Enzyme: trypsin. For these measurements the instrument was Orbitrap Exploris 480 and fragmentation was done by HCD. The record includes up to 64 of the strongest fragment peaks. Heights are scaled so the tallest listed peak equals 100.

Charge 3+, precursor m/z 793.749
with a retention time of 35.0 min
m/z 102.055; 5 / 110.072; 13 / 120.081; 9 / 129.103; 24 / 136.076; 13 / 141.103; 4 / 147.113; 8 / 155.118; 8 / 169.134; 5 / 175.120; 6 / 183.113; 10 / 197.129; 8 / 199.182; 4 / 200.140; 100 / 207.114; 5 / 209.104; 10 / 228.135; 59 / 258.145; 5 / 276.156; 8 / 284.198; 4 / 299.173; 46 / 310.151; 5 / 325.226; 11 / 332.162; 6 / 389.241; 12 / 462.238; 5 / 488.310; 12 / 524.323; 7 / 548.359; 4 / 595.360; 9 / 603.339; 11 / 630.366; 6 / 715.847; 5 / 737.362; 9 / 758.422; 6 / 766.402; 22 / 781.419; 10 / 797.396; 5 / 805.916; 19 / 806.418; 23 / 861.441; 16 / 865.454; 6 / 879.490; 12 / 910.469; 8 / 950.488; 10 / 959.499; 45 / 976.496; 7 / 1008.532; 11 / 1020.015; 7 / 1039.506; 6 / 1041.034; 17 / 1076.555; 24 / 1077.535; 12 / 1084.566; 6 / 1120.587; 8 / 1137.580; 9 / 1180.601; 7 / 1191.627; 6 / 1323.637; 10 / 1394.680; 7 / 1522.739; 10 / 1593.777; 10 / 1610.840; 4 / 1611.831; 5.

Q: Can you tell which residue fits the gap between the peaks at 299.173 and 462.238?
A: The step is 163.065; tyrosine (Y) has residue mass 163.063 and matches it.

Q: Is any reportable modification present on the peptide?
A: None to report.

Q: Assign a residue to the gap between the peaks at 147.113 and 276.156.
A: Gap 129.043: glutamate (E), residue mass 129.043.

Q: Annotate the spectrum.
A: 147.113 [y(1)] | 276.156 [y(2)] | 389.241 [y(3)] | 488.310 [y(4)] | 603.339 [y(5)] | 766.402 [y(6)] | 879.490 [y(7)] | 1008.532 [y(8)] | 1137.580 [y(9)] | 1323.637 [y(11)] | 1394.680 [y(12)] | 1522.739 [y(14)] | 1593.777 [y(15)] | 797.396 [y(15)++] | 861.441 [y(16)++] | 959.499 [y(18)++] | 1041.034 [y(19)++] | 1076.555 [y(20)++] | 228.135 [b(2)] | 299.173 [b(3)] | 462.238 [b(4)] | 129.103 [y(1)-H2O] | 258.145 [y(2)-H2O] | 950.488 [y(18)-H2O++] | 200.140 [a(2)] | 169.134 [internal PV-CO] | 197.129 [internal PV] | 325.226 [internal PVK] | 332.162 [internal AYP] | 524.323 [internal PVKAGA] | 102.055 [E immonium] | 136.076 [Y immonium]

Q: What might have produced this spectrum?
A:
- NIAYPVKAGAAGEEELYDVLEK | 0.99
Likely also present: HATPKLDQLESGPWPSFVSDIKQEAAYR (4+), giving 175.120 [y(1)] | 209.104 [b(2)] | 310.151 [b(3)] | 737.362 [y(6)] | 865.454 [y(7)] | 1180.601 [y(10)]